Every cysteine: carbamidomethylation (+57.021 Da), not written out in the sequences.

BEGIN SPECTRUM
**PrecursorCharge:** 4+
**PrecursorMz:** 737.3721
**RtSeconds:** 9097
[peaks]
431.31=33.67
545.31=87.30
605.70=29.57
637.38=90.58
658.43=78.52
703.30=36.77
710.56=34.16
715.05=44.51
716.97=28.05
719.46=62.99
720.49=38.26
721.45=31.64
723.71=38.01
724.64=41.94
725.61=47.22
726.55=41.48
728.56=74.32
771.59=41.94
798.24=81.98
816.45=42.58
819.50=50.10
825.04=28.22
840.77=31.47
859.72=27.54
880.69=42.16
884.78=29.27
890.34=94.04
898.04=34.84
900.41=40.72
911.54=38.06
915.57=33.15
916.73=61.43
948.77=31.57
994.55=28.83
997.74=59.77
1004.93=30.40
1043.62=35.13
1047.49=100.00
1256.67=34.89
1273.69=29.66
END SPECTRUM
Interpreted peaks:
mz,ion
859.72,y15++
715.05,b14++
994.55,b19++
Peptide: SGQISVNELQTALSNGTWTPFNPETVR
P(correct): 60%
Other candidates: something unlisted (prob. 40%)

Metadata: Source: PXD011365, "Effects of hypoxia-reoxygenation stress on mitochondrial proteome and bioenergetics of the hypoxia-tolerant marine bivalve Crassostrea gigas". Sample origin: Magallana gigas. Recorded for this sample: material: gill mitochondria; extract: phosphoprotein-enriched mitochondrial proteins. Peptides were generated by digestion with trypsin. Ion dissociation was performed by CID. Fragments were measured at unit resolution, so match them within 0.5 m/z.